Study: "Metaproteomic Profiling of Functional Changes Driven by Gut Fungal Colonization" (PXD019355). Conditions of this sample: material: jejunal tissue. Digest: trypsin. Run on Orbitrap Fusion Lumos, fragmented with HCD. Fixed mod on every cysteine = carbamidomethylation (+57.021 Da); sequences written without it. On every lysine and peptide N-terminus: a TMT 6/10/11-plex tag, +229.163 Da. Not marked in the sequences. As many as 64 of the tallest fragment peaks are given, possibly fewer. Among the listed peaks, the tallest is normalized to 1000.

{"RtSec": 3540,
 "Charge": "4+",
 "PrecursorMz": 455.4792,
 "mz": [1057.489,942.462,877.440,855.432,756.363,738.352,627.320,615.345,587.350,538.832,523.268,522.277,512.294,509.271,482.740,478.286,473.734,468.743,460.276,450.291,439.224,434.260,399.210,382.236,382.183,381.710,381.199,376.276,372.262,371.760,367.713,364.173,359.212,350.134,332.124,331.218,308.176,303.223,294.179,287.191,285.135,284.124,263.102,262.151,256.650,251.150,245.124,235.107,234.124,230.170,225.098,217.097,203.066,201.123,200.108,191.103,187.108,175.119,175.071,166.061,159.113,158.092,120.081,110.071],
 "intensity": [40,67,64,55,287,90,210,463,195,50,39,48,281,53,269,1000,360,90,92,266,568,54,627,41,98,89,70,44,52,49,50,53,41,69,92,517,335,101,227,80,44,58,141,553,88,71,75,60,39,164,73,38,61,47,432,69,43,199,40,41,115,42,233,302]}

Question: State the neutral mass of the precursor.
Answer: The expression (m/z − 1.00728) × 4 evaluates to 1817.888 Da.

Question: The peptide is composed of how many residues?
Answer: Number of residues: 13.

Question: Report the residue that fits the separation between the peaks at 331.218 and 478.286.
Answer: It works out to 147.068, which fits phenylalanine (F) (residue mass 147.068).

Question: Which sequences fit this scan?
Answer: TFHFDSVEDIHSR
Match probability: 99%
Other possibilities: none

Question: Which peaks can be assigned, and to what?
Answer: 110.071 = imm. H | 120.081 = imm. F | 158.092 = y(1)-NH3 | 159.113 = internal-SV-CO | 175.071 = internal-DS-CO | 175.119 = y(1) | 187.108 = internal-SV | 191.103 = y(3)-H2O++ | 200.108 = y(3)++ | 203.066 = internal-DS | 225.098 = internal-HS | 230.170 = cleaved tag | 235.107 = internal-FD-CO | 245.124 = y(2)-NH3 | 251.150 = internal-IH | 256.650 = y(4)++ | 262.151 = y(2) | 263.102 = internal-FD | 285.135 = internal-FH | 303.223 = a(1) | 308.176 = b(3)++ | 331.218 = b(1) | 332.124 = internal-FDS-H2O | 350.134 = internal-FDS | 381.199 = y(3)-H2O | 381.710 = b(4)++ | 382.183 = y(3)-NH3 | 399.210 = y(3) | 439.224 = b(5)++ | 450.291 = a(2) | 460.276 = b(2)-H2O | 473.734 = b(6)-H2O++ | 478.286 = b(2) | 482.740 = b(6)++ | 512.294 = y(4) | 523.268 = b(7)-H2O++ | 587.350 = a(3) | 615.345 = b(3) | 627.320 = y(5) | 738.352 = y(6)-H2O | 756.363 = y(6) | 855.432 = y(7) | 877.440 = b(5) | 942.462 = y(8) | 1057.489 = y(9)

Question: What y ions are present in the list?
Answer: y1, y2, y3, y4, y5, y6, y7, y8 and y9.

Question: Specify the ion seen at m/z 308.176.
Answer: The ion observed at m/z 308.176 is b(3)++. It represents the first 3 residues (TFH), charge 2+.